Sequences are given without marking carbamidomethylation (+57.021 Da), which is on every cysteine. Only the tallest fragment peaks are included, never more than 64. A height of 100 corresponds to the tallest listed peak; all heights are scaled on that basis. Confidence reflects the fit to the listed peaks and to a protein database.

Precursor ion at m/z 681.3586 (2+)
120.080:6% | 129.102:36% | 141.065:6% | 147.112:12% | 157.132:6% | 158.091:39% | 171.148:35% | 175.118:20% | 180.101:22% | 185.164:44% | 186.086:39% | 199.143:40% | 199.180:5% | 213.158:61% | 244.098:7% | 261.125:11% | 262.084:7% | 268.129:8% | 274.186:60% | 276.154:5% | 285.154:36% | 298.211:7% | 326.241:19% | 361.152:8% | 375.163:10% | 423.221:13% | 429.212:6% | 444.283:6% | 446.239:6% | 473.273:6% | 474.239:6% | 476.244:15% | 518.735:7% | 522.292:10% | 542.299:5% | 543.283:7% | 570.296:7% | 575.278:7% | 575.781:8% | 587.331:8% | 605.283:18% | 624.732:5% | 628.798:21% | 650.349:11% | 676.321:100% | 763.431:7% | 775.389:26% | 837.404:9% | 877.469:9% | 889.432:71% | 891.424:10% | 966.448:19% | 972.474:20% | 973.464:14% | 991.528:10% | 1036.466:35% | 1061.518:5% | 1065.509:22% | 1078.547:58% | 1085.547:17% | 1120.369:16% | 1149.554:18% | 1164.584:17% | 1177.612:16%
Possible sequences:
1) VLLM[Oxidation]NVAESDVR	99%
PTMs: oxidation on M4
Precursor error: +0.4 ppm
Explained intensity: 54%
Bond coverage: 9 of 11
Organism: Caenorhabditis elegans
Residues whose order the peaks leave open: V1-L2, S9-D10
Assignments:
y1-NH3	158.091
y1	175.118
a2	185.164
b2	213.158
internal LM[Oxidation]	261.125
internal M[Oxidation]N	262.084
y2	274.186
internal NVA	285.154
b3	326.241
internal M[Oxidation]NV	361.152
b4	473.273
y4	476.244
y9²⁺	518.735
y10-CH4SO²⁺	543.283
b5-NH3	570.296
y10²⁺	575.278
y10²⁺ 13C	575.781
y5	605.283
y6	676.321
y7	775.389
y8	889.432
y9-CH4SO	972.474
y9	1036.466
y10-CH4SO	1085.547
y10	1149.554

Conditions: Material from Caenorhabditis elegans was analysed. Sample conditions: material: embryos; treatment: heat stress (26 °C); extract: GFP-Trap immunoprecipitation. Proteolysis was carried out with trypsin. Fragmentation: HCD; instrument: Orbitrap Exploris 480.